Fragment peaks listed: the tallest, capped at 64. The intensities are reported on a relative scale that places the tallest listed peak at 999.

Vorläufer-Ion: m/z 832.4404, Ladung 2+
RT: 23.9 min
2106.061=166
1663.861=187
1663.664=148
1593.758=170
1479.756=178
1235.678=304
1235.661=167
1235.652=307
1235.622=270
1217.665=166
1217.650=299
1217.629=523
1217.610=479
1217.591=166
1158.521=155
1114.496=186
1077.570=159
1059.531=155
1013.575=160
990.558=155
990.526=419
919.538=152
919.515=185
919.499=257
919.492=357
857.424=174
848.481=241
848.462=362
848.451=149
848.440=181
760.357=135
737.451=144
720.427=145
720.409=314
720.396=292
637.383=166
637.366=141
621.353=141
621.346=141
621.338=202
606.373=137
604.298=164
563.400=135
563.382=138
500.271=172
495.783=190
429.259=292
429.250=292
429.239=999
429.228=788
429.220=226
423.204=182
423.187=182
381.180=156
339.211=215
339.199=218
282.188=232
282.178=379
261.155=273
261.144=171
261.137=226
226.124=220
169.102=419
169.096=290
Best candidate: NPAPQIVQAASSAPALE (prob. 99%)
Modified residues: none
Calculated mass: 1662.8577 Da
Explained intensity: 28%
Bond coverage: 9 of 16
Protein match: NEDD4 family-interacting protein 2 (NDFIP2, Q9NV92)
Position in protein: 127-143
Organism: Homo sapiens
Order taken from the database: N1-I6, P14-A15, L16-E17
Annotated peaks: 261.144 is y2 | 429.239 is y4 | 500.271 is y5 | 621.338 is b6 | 720.409 is b7 | 848.462 is b8 | 919.499 is b9 | 990.526 is b10 | 1077.570 is b11 | 1235.652 is b13 | 604.298 is b6-NH3 | 1217.629 is b13-H2O | 1663.861 is prec | 637.366 is internal PQIVQA

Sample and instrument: Sample organism: Homo sapiens. HLA-DQ affinity purification with SPVL3 antibody from cell pellets, acid elution, offline C18 RP-HPLC fractionation at pH 2 (2-min fractions), with iRT peptides added; nanoLC C18 gradient, TripleTOF 5600, positive mode IDA with CID. Sample conditions: run type: fraction series; strain: IHW09090; material: HLA-homozygous B lymphoblastoid cells; medium: RPMI with 15% fetal bovine serum and sodium pyruvate; extract: HLA-DQ-bound peptides (SPVL3 antibody affinity eluate); fraction: RP-HPLC fraction 21. No protease was added before measurement. The instrument in this experiment was TripleTOF 5600.